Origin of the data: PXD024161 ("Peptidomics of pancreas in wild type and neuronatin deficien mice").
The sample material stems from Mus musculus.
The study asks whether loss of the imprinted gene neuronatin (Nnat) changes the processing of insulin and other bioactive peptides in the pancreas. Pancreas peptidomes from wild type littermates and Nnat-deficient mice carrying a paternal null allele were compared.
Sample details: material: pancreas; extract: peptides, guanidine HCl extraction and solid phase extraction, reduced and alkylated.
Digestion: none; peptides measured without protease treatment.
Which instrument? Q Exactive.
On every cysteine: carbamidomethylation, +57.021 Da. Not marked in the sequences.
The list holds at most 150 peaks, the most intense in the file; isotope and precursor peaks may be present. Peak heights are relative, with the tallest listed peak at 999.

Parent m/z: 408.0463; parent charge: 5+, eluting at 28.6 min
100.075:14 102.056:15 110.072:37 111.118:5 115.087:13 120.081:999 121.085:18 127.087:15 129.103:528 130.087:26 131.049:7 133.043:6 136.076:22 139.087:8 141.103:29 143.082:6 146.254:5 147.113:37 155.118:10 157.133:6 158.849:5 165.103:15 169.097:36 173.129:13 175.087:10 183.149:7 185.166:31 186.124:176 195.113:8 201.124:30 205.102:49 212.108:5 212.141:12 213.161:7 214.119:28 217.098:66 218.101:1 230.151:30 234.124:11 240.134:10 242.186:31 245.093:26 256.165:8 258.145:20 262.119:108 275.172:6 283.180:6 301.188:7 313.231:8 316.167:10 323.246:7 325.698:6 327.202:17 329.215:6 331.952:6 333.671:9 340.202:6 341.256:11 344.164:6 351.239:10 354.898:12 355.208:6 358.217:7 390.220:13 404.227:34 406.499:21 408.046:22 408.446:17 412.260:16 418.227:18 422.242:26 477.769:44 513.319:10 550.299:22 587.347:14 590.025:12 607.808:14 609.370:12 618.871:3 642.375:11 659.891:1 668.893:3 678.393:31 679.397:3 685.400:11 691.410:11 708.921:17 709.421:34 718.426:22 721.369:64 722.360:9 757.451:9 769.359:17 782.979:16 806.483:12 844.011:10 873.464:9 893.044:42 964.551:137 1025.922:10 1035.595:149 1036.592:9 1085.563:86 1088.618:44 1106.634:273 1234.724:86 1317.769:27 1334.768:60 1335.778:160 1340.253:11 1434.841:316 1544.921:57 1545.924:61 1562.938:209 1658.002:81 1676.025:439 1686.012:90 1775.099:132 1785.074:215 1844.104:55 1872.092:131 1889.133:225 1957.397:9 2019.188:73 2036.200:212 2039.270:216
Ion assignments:
147.113 y1
275.172 y2
422.242 y3
550.299 y4
678.393 y5
806.483 y6
964.551 y8
1035.595 y9
1106.634 y10
1234.724 y11
1335.778 y12
1434.841 y13
1562.938 y14
1676.025 y15
1775.099 y16
1889.133 y17
262.119 b2
358.217 b10^3
129.103 y1-H2O
130.087 y1-NH3
258.145 y2-NH3
404.227 y3-H2O
1088.618 y10-H2O
1317.769 y12-H2O
708.921 y13-H2O^2
1544.921 y14-H2O
1545.924 y14-NH3
1658.002 y15-H2O
245.093 b2-NH3
344.164 b3-NH3
1872.092 b17-H2O
234.124 a2
408.046 prec^5
2036.200 prec
115.087 int. AA-CO
143.082 int. AA
173.129 int. VT-CO
185.166 int. VL-CO
186.124 int. NV-CO
201.124 int. VT
212.141 int. TK-H2O
213.161 int. VL
214.119 int. NV
230.151 int. TK
242.186 int. LK
301.188 int. TKA
327.202 int. NVL
341.256 int. VLK
120.081 Imm-F
121.085 Imm-F M+1
679.397 y5 M+1
1036.592 y9 M+1
Possible identities:
  FNVLKVTKAAGTKKQFQK, probability 0.99
Mods: none
Molecular formula: C94H158N26O24
Theoretical neutral mass: 2035.1942 Da
Error: +0.4 ppm
Intensity explained: 74%
Cleavages seen: 16 of 17